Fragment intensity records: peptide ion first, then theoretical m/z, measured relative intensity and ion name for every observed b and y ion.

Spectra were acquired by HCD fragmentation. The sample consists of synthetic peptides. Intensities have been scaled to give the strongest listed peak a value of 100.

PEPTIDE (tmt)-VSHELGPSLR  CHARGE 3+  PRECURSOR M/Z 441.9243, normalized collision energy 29
175.119 [19] (y1)
236.648 [11] (y4^2)
265.158 [4] (y5^2)
277.168 [63] (b3^2)
288.203 [2] (y2)
329.239 [5] (b1)
341.690 [100] (b4^2)
375.235 [6] (y3)
398.232 [15] (b5^2)
416.271 [22] (b2)
426.742 [14] (b6^2)
472.288 [28] (y4)
529.309 [91] (y5)
553.330 [39] (b3)
642.393 [57] (y6)
682.372 [14] (b4)
771.436 [19] (y7)

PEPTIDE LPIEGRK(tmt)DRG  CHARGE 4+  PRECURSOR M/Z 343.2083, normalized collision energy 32
211.144 [9] (b2)
232.140 [19] (y2)
287.514 [5] (y5^3)
306.521 [35] (y6^3)
349.535 [9] (y7^3)
387.230 [51] (y8^3)
419.581 [100] (y9^3)
459.278 [5] (y6^2)
523.799 [13] (y7^2)
580.341 [8] (y8^2)

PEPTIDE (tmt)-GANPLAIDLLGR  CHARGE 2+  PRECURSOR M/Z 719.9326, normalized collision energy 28
175.119 [9] (y1)
232.140 [5] (y2)
287.192 [6] (b1)
358.229 [13] (b2)
458.309 [100] (y4)
472.272 [38] (b3)
682.409 [10] (b5)
753.446 [12] (b6)
757.457 [6] (y7)
866.530 [7] (b7)
967.594 [30] (y9)
981.557 [65] (b8)
1081.636 [8] (y10)
1094.641 [10] (b9)
1152.674 [5] (y11)
1207.725 [5] (b10)
1264.746 [7] (b11)

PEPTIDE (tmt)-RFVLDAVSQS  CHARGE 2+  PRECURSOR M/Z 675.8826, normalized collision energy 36
106.050 [2] (y1)
234.108 [7] (y2)
321.140 [5] (y3)
386.271 [3] (b1)
430.763 [100] (b5^2)
466.282 [42] (b6^2)
515.816 [28] (b7^2)
533.340 [1] (b2)
559.332 [19] (b8^2)
623.361 [9] (b9^2)
745.492 [2] (b4)
860.519 [29] (b5)
931.556 [23] (b6)
1030.625 [11] (b7)
1117.657 [5] (b8)

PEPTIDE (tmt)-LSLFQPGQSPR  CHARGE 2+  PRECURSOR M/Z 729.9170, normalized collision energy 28
343.254 [100] (b1)
641.337 [100] (y6)
818.497 [100] (b5)
1116.580 [50] (y10)

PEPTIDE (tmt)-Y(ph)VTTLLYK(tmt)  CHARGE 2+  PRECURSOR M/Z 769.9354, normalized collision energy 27
376.276 [100] (y1)
473.200 [48] (b1)
539.339 [94] (y2)
572.268 [33] (b2)
652.423 [69] (y3)
673.316 [16] (b3)
765.507 [33] (y4)
774.364 [20] (b4)
866.555 [18] (y5)
887.448 [37] (b5)
967.603 [24] (y6)
1000.532 [63] (b6)
1066.671 [23] (y7)
1163.595 [30] (b7)

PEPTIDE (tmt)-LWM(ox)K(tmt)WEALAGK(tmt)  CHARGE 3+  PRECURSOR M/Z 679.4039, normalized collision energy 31
343.254 [61] (b1)
376.276 [13] (y1)
433.297 [70] (y2)
504.334 [96] (y3)
517.317 [23] (b4^2)
529.334 [17] (b2)
610.357 [30] (b5^2)
617.418 [60] (y4)
674.878 [100] (b6^2)
676.369 [9] (b3)
680.921 [23] (y8^2)
688.456 [91] (y5)
710.397 [62] (b7^2)
754.439 [16] (y9^2)
766.939 [62] (b8^2)
802.457 [45] (b9^2)
817.498 [31] (y6)
830.968 [7] (b10^2)
847.479 [51] (y10^2)
1003.577 [19] (y7)
1033.627 [2] (b4)

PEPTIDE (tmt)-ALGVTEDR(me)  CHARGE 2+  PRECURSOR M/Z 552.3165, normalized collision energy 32
189.135 [100] (y1)
301.207 [33] (b1)
304.162 [73] (y2)
414.291 [20] (b2)
433.204 [2] (y3)
471.313 [12] (b3)
534.252 [4] (y4)
570.381 [23] (b4)
633.320 [4] (y5)
671.429 [14] (b5)
690.342 [20] (y6)
800.472 [39] (b6)
803.426 [17] (y7)
915.498 [56] (b7)

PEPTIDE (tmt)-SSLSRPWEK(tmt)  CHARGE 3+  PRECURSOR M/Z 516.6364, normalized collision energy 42
317.202 [18] (b1)
376.276 [77] (y1)
380.729 [32] (b5^2)
394.729 [13] (y4^2)
404.234 [48] (b2)
505.318 [66] (y2)
517.318 [100] (b3)
522.295 [2] (b7^2)
586.817 [9] (b8^2)
604.350 [29] (b4)
616.353 [16] (y8^2)
691.398 [40] (y3)
760.451 [4] (b5)
788.450 [73] (y4)

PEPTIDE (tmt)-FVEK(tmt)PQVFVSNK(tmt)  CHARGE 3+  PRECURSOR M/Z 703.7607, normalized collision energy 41
376.276 [43] (y1)
377.239 [71] (b1)
476.307 [41] (b2)
481.807 [45] (b4^2)
490.319 [30] (y2)
530.334 [7] (b5^2)
577.351 [100] (y3)
594.363 [88] (b6^2)
605.350 [64] (b3)
643.897 [51] (b7^2)
676.419 [45] (y4)
717.431 [39] (b8^2)
752.966 [15] (y9^2)
766.966 [14] (b9^2)
810.482 [5] (b10^2)
817.488 [5] (y10^2)
823.488 [55] (y5)
867.022 [6] (y11^2)
867.503 [8] (b11^2)
922.556 [25] (y6)
962.608 [20] (b4)
1050.615 [7] (y7)
1147.667 [60] (y8)
1187.719 [9] (b6)
1433.856 [4] (b8)

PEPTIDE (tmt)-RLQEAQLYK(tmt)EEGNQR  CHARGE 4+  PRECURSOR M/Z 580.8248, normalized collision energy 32
175.119 [83] (y1)
193.639 [17] (b1^2)
378.732 [83] (b4^2)
414.250 [33] (b5^2)
474.242 [67] (y4)
478.280 [100] (b6^2)
530.324 [50] (b9^3)
534.822 [67] (b7^2)
545.296 [50] (y7^2)
573.338 [67] (b10^3)
603.284 [33] (y5)
616.353 [83] (b8^2)
626.828 [83] (y8^2)
635.360 [17] (b12^3)
673.374 [33] (b13^3)
683.370 [67] (y9^2)
716.060 [33] (b14^3)
732.327 [17] (y6)
747.399 [33] (y10^2)
782.918 [33] (y11^2)

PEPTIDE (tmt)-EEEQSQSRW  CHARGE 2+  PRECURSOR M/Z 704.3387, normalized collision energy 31
205.097 [15] (y1)
359.213 [30] (b1)
361.198 [5] (y2)
448.230 [9] (y3)
488.255 [33] (b2)
576.289 [7] (y4)
602.294 [100] (b8^2)
617.298 [47] (b3)
663.321 [12] (y5)
745.357 [40] (b4)
791.379 [27] (y6)
832.389 [23] (b5)
920.422 [22] (y7)
960.447 [24] (b6)
1047.479 [15] (b7)
1049.465 [27] (y8)

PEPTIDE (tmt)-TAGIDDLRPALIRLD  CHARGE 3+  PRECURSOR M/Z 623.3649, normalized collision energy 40
134.045 [1] (y1)
247.129 [4] (y2)
331.218 [11] (b1)
399.248 [6] (y7^2)
402.255 [7] (b2)
403.230 [2] (y3)
459.276 [17] (b3)
477.298 [3] (y8^2)
516.314 [4] (y4)
533.840 [100] (y9^2)
536.303 [7] (b8^2)
572.361 [8] (b4)
591.354 [11] (y10^2)
620.348 [6] (b10^2)
629.398 [5] (y5)
676.890 [10] (b11^2)
687.387 [17] (b5)
700.435 [5] (y6)
733.432 [4] (b12^2)
733.920 [6] (y13^2)
769.438 [3] (y14^2)
797.488 [46] (y7)
802.414 [53] (b6)
915.498 [2] (b7)

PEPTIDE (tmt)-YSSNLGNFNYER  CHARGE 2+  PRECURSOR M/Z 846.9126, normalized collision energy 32
175.119 [100] (y1)
393.234 [67] (b1)
467.225 [11] (y3)
480.266 [22] (b2)
567.298 [11] (b3)
681.341 [67] (b4)
728.336 [11] (y5)
794.425 [44] (b5)
851.446 [33] (b6)
899.401 [44] (y7)
965.489 [56] (b7)
1012.485 [22] (y8)
1112.557 [22] (b8)
1126.528 [22] (y9)
1213.560 [33] (y10)
1226.600 [33] (b9)
1300.592 [89] (y11)
1518.706 [44] (b11)